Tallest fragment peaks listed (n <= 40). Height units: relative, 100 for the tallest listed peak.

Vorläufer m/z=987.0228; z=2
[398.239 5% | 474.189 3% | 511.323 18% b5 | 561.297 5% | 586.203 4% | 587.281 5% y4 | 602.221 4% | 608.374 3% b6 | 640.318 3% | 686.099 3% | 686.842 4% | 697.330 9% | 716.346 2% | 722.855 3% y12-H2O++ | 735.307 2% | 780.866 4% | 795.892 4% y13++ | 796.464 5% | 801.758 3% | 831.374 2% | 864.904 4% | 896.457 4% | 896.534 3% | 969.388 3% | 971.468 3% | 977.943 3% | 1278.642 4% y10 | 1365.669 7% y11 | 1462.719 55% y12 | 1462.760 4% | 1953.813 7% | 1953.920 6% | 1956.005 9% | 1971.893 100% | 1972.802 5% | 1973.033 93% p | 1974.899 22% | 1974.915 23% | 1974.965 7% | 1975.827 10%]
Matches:
1) VGLLQPSTVTVYQYYNK, good
Mods: none | Chemical formula: C92H141N21O27 | Monoisotopic mass: 1972.0306 Da | Intensity explained: 41%

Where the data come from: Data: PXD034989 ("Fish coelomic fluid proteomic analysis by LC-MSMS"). Digestion enzyme: trypsin. Acquisition was done on timsTOF Pro.